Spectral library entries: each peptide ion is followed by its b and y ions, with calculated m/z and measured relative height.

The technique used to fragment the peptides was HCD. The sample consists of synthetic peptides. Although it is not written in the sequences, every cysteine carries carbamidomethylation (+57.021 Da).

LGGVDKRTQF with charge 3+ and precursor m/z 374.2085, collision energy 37
<peaks>
166.086 0.63 "y1"
171.113 0.19 "b2"
228.134 0.07 "b3"
294.145 0.04 "y2"
340.198 0.17 "y5(2+)"
395.193 0.04 "y3"
397.711 0.20 "y6(2+)"
447.246 0.07 "y7(2+)"
475.756 0.11 "y8(2+)"
504.267 0.11 "y9(2+)"
551.294 0.40 "y4"
679.389 0.99 "y5"
794.416 1.00 "y6"
893.484 0.05 "y7"
</peaks>

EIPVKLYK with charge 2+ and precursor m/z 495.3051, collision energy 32
<peaks>
147.113 0.07 "y1"
243.134 0.10 "b2"
310.176 0.06 "y2"
374.242 1.00 "y6(2+)"
423.260 0.10 "y3"
430.784 0.02 "y7(2+)"
551.355 0.18 "y4"
650.424 0.11 "y5"
747.476 0.79 "y6"
</peaks>

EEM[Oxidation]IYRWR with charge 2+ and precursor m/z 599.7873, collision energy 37
<peaks>
175.119 1.00 "y1"
259.092 0.57 "b2"
340.685 0.13 "y4(2+)"
361.198 0.62 "y2"
397.227 0.28 "y5(2+)"
406.128 0.11 "b3"
470.745 0.15 "y6(2+)"
517.299 0.11 "y3"
535.266 0.09 "y7(2+)"
680.363 0.21 "y4"
793.447 0.09 "y5"
838.376 0.06 "b6"
</peaks>

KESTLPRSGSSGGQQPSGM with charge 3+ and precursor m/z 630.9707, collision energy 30
<peaks>
150.058 0.12 "y1"
173.092 0.07 "b3(2+)"
207.080 0.11 "y2"
258.145 0.02 "b2"
294.112 0.09 "y3"
391.165 0.70 "y4"
519.223 0.03 "y5"
559.309 0.04 "b5"
565.794 0.03 "b11(2+)"
594.304 0.09 "b12(2+)"
622.815 0.12 "b13(2+)"
686.844 0.39 "b14(2+)"
750.874 1.00 "b15(2+)"
799.400 0.05 "b16(2+)"
842.916 0.07 "b17(2+)"
871.427 0.07 "b18(2+)"
1244.623 0.03 "b13"
1372.682 0.02 "b14"
</peaks>